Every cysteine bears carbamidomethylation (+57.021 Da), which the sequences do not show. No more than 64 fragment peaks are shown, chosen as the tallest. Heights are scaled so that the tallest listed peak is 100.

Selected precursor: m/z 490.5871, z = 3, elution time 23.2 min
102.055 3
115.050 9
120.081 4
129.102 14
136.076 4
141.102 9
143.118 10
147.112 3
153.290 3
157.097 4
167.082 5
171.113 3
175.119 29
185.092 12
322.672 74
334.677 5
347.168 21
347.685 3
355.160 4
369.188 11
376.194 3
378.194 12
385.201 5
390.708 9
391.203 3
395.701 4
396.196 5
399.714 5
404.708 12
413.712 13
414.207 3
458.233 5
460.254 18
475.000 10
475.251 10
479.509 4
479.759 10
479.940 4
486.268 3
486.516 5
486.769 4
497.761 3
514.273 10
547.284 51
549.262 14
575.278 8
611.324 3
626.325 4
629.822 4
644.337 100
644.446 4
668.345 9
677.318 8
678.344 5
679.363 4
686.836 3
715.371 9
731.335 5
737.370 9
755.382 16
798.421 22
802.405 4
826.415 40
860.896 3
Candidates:
#1 K[GG]RDPGSAPSLGDR (near certain, 99%)
Mass error: +0.8 ppm
Matched intensity: 71%
Cleavages seen: 9 of 12
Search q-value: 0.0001
Source protein: DNA polymerase delta catalytic subunit (Pold1, P52431)
Location: 907-919
Stretches of unproven order: K1-D3, G11-D12
Ion assignments: 143.12 -> int LG-CO; 157.10 -> int PS-CO; 167.08 -> int PS-H2O; 171.11 -> int LG; 175.12 -> y1; 185.09 -> int PS; 322.67 -> y6²⁺; 334.68 -> b5²⁺; 347.17 -> y3; 369.19 -> b6-H2O²⁺; 378.19 -> b6²⁺; 404.71 -> b7-H2O²⁺; 413.71 -> b7²⁺; 460.25 -> y4; 514.27 -> b3; 547.28 -> y5; 611.32 -> b4; 626.33 -> y6-H2O; 644.34 -> y6; 668.35 -> b5; 715.37 -> y7; 737.37 -> b6-H2O; 755.38 -> b6; 798.42 -> a7; 802.41 -> y8; 826.42 -> b7

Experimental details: The sample was taken from Mus musculus. The study profiles protein ubiquitination in mouse macrophages polarized by different stimuli. Macrophages treated with PBS (control), LPS (pro-inflammatory) or IL-4 (alternative stimulation) were subjected to ubiquitin-remnant (K-ε-GG) peptide enrichment and label-free LC-MS/MS, one run per condition. Conditions of this sample: material: macrophages; treatment: lipopolysaccharide; extract: K-ε-GG ubiquitin remnant peptide enrichment. Digestion: trypsin. Fragmentation: HCD; instrument: Q Exactive.